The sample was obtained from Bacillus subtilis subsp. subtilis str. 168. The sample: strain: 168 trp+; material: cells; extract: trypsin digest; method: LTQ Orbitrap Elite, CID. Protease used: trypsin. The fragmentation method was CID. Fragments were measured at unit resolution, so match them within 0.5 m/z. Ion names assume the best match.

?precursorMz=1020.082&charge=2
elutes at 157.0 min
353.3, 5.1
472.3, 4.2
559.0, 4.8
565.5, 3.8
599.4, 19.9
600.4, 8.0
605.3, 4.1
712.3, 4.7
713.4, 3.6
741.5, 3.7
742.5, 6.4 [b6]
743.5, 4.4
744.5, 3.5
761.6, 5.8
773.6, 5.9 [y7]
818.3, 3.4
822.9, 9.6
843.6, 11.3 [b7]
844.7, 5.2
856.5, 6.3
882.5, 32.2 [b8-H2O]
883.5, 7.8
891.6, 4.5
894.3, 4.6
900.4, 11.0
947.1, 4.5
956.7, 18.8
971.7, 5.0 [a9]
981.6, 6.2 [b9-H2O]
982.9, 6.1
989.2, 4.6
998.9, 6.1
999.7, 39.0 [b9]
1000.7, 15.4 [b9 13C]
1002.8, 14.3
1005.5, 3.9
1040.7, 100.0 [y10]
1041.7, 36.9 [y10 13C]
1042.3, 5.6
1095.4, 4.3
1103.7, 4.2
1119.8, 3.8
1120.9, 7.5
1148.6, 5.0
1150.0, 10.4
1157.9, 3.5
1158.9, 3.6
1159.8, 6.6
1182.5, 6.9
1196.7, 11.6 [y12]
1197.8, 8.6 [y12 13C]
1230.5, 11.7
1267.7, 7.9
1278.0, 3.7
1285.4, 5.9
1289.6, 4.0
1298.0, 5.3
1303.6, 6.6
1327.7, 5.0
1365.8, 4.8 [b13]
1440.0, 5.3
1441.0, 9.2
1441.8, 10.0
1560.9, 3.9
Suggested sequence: [Delta:H(2)C(2)]-VILQDFTGVPAVVDLASLR
Est. probability: 0.90
Mods: an acetaldehyde adduct on the N-terminus | Monoisotopic mass: 2038.1463 Da | Bond coverage: 5 of 18 | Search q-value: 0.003 | Protein match: Aconitate hydratase A (citB, P09339) | Protein positions: 93-111 | Species: Bacillus subtilis | Measured neutral mass: 2038.149 Da | Order taken from the database: V1-F6, G8-V9, P10-V12, D14-R19